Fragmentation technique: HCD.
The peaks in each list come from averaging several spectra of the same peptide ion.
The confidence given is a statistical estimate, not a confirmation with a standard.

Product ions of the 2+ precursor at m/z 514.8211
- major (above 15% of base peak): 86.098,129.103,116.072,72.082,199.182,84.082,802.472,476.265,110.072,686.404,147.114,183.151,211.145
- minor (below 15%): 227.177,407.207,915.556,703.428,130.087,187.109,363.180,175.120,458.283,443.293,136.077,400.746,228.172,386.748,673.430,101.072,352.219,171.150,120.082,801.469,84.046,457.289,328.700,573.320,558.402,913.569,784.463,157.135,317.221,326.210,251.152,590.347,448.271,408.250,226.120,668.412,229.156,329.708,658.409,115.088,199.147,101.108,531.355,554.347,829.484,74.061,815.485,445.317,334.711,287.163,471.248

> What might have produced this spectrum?
ILEDIKGIK
Chance of being right: 99%
Also possible: none in contention

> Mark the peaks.
immonium E-H2O (84.046); immonium K-NH3 (84.082); immonium L/I (86.098); immonium K (101.108); y(1)-H2O (129.103); y(1)-NH3 (130.087); y(1) (147.114); a(2) (199.182); b(2) (227.177); y(3) (317.221); y(4) (445.317); y(8)²⁺ (458.283); b(4) (471.248); y(5) (558.402); y(6) (673.430); y(7)-H2O (784.463); y(7) (802.472); y(8) (915.556)

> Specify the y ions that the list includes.
y1, y3, y4, y5, y6, y7 and y8.

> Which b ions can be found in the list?
b2 and b4.

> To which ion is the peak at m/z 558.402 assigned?
Ion y(5) is the peak at m/z 558.402: the last 5 residues (IKGIK), charge 1+.